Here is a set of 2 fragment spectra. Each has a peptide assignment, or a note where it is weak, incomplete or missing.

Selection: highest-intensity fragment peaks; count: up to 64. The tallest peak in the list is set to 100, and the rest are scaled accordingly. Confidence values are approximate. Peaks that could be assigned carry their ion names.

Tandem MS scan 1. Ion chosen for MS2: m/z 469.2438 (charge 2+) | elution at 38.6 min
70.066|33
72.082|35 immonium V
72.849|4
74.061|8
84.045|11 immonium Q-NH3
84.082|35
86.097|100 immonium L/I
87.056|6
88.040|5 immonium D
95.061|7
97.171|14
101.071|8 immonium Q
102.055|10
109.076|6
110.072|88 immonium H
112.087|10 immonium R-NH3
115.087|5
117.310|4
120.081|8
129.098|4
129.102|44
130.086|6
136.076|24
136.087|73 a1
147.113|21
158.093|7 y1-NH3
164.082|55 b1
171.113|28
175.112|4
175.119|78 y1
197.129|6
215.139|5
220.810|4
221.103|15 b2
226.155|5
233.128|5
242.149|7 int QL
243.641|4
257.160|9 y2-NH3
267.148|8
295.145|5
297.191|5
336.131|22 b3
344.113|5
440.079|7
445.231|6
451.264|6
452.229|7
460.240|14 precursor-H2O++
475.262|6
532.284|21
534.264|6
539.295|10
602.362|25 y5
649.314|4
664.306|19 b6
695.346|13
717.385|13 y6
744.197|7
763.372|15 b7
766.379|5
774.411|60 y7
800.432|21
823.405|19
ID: (+26.02)-HGDSQLVR
Est. probability: 70%
Close rivals: other (confidence 30%)

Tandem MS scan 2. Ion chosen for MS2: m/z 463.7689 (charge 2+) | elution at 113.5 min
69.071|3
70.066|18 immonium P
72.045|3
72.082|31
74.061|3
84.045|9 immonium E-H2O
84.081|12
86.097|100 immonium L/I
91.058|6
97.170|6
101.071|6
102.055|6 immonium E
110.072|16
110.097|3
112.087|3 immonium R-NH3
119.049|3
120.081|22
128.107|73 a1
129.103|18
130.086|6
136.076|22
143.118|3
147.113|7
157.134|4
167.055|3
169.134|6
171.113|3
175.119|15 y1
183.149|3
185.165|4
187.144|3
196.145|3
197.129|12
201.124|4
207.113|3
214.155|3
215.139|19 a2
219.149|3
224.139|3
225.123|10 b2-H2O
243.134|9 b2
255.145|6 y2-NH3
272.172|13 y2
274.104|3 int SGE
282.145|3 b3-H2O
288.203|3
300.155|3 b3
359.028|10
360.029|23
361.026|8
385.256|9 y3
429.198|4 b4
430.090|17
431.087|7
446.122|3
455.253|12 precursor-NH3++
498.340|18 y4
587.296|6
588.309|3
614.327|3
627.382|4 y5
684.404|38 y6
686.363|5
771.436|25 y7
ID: (+42.01)-LSGEIIPR
Est. probability: 85%
Close rivals: other (confidence 15%)

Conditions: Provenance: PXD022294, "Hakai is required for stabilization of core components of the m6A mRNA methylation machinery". This one is from Drosophila melanogaster. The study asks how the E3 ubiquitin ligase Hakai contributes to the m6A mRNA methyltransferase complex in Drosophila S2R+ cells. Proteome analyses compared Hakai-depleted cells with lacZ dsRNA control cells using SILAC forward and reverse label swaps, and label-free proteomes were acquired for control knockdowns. Recorded for this sample: strain: S2R+; material: cells; genotype: control knockdown (lacZ dsRNA). The proteins underwent trypsin digestion. MS2 spectra: HCD, acquired on Q Exactive Plus.